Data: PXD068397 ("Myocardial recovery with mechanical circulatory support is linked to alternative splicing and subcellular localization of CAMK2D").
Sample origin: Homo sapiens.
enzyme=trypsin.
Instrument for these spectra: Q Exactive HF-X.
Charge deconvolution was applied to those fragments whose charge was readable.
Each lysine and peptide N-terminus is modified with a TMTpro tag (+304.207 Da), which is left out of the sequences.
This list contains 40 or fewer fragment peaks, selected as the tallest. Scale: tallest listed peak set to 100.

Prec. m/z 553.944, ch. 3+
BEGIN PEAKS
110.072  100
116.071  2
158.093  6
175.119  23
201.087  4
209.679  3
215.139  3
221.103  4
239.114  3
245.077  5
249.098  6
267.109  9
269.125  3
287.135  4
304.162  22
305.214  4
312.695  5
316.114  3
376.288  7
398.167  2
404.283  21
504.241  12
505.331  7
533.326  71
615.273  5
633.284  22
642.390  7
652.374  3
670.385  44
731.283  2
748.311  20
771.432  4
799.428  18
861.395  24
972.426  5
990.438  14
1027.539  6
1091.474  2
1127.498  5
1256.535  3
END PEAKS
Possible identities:
* VQ(+0.98)HELDEAEER	near certain
Formula: C63[13C]7H111N17[15N]2O27
Matched intensity: 94%
Backbone bonds with an ion: 9 of 10
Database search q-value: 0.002
Neutral mass: 1658.810 Da
Residues the ladder does not order: A8-E9
What each peak is: y1 = 175.119, y2 = 304.162, y4 = 504.241, y5 = 633.284, y6 = 748.311, y7 = 861.395, y8 = 990.438, y9 = 1127.498, y10 = 1256.535, b1 = 404.283, b2 = 533.326, b3 = 670.385, b4 = 799.428, b6 = 1027.539, y1-NH3 = 158.093, y2-NH3 = 287.135, y5-H2O = 615.273, y6-NH3 = 731.283, y8-H2O = 972.426, b3-H2O = 652.374, a1 = 376.288, a2 = 505.331, a3 = 642.390, a4 = 771.432, internal-EA = 201.087, internal-Q(+0.98)H-CO = 239.114, internal-DE = 245.077, internal-Q(+0.98)H = 267.109, internal-DEA = 316.114, immonium H = 110.072, whole tag = 305.214